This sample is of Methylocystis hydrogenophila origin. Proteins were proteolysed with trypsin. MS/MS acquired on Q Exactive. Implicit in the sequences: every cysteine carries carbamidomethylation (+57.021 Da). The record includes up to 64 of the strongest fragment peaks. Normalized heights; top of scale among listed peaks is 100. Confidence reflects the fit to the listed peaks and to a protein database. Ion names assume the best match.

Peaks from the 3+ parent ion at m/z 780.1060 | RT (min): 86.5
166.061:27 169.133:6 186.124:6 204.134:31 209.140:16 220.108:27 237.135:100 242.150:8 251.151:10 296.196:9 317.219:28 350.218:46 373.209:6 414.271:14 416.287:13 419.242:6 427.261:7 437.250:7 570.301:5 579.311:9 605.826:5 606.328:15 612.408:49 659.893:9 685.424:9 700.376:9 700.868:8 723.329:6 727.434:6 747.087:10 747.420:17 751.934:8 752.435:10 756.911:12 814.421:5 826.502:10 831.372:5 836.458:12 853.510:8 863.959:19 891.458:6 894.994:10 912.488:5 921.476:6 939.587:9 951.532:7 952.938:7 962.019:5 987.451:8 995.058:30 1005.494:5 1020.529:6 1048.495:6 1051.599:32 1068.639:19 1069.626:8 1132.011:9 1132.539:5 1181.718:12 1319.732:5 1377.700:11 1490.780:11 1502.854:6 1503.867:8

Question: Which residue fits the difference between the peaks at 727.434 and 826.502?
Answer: gap=99.068; residue=valine (V); residue mass=99.068

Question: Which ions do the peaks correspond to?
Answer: 204.134 = y2 | 317.219 = y3 | 416.287 = y4 | 612.408 = y6 | 727.434 = y7 | 826.502 = y8 | 939.587 = y9 | 1068.639 = y10 | 1181.718 = y11 | 659.893 = y12++ | 1502.854 = y14 | 751.934 = y14++ | 894.994 = y17++ | 951.532 = y18++ | 995.058 = y19++ | 1051.599 = y20++ | 747.087 = y21+++ | 237.135 = b2 | 350.218 = b3 | 437.250 = b4 | 836.458 = b8 | 579.311 = b11++ | 700.376 = b13++ | 756.911 = b14++ | 863.959 = b16++ | 912.488 = b17++ | 962.019 = b18++ | 186.124 = y2-H2O | 419.242 = b4-H2O | 570.301 = b11-H2O++ | 209.140 = a2 | 251.151 = internal-HL | 296.196 = internal-PVV | 373.209 = internal-SLTA | 747.420 = y21+++ 13C | 752.435 = y14++ 13C | 1503.867 = y14 13C

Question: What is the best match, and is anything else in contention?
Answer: VHLSLTANPSHLEIVDPVVLGK (99%)